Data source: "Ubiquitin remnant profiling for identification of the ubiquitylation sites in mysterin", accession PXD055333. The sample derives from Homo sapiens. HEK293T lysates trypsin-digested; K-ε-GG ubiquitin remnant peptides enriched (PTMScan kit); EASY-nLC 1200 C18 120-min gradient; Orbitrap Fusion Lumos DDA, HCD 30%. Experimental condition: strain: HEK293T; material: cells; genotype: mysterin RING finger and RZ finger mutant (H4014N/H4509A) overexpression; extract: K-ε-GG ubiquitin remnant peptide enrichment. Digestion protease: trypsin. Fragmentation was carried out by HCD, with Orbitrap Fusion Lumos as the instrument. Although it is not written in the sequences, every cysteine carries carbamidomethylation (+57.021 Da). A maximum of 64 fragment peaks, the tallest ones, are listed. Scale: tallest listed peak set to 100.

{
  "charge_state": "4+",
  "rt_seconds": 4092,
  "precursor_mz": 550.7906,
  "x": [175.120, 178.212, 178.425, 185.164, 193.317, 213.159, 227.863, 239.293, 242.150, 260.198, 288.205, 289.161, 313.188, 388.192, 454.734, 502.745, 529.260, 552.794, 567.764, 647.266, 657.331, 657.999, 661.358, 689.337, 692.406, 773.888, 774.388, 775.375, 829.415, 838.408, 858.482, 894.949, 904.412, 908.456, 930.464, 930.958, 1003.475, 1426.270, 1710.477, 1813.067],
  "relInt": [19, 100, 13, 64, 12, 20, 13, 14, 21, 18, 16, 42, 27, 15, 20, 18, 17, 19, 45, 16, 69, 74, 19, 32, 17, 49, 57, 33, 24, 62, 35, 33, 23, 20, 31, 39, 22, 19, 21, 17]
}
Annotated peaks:
175.12 y1 +R
289.16 y3 +GG
647.27 y6 +DQD
775.38 y7 +K
388.19 y7²⁺
904.41 y8 +E
1003.48 y9 +V
567.76 y10²⁺ +M
773.89 y13²⁺ +GLK[GG]
838.41 y14²⁺ +E
894.95 y15²⁺ +L
930.46 y16²⁺ +A
213.16 b2 +VL
829.42 y14-H2O²⁺
185.16 a2
242.15 internal LQ
313.19 internal LQA
774.39 y13²⁺ iso1
Proposed peptide: VLQALEGLK[GG]MVEKDQDGGR - 99%
PTMs: a diglycine remnant of ubiquitin on K9; Formula: C92H158N28O32S; Precursor error: +0.7 ppm; Cleavages seen: 12 of 18; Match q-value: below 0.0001; Neutral mass: 2199.133 Da; Stretches of unproven order: V1-L2, G7-K9, D14-D16